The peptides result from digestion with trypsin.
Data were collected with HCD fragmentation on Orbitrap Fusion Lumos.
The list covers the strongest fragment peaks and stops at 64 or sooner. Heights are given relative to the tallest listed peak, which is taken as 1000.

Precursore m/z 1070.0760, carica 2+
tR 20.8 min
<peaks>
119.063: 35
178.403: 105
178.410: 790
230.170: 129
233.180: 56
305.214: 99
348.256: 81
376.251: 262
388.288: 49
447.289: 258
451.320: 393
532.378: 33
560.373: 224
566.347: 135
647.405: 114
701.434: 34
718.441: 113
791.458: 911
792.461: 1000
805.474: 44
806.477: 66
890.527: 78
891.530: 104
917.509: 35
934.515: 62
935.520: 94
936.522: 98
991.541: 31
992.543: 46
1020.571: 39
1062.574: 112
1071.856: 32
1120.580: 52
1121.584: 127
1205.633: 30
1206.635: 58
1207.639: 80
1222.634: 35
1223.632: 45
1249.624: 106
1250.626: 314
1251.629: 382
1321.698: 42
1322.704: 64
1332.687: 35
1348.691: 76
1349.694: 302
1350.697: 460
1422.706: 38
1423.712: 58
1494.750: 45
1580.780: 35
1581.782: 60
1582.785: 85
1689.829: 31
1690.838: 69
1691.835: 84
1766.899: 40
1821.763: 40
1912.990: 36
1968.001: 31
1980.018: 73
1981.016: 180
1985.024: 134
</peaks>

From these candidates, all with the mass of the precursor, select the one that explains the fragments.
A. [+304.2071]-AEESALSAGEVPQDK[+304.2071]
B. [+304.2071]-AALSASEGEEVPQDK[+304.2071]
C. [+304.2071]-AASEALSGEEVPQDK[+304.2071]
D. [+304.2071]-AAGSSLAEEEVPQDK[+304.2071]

B

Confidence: 99%
Interpreted peaks: intact tag = 305.21, a1 = 348.26, b1 = 376.25, b2 = 447.29, y1 = 451.32, a3 = 532.38, b3 = 560.37, y2 = 566.35, b4 = 647.41, b5 = 718.44, y4 = 791.46, b6 = 805.47, y5 = 890.53, b7 = 934.52, b8 = 991.54, b9 = 1120.58, y8 = 1205.63, b10 = 1249.62, b11 = 1348.69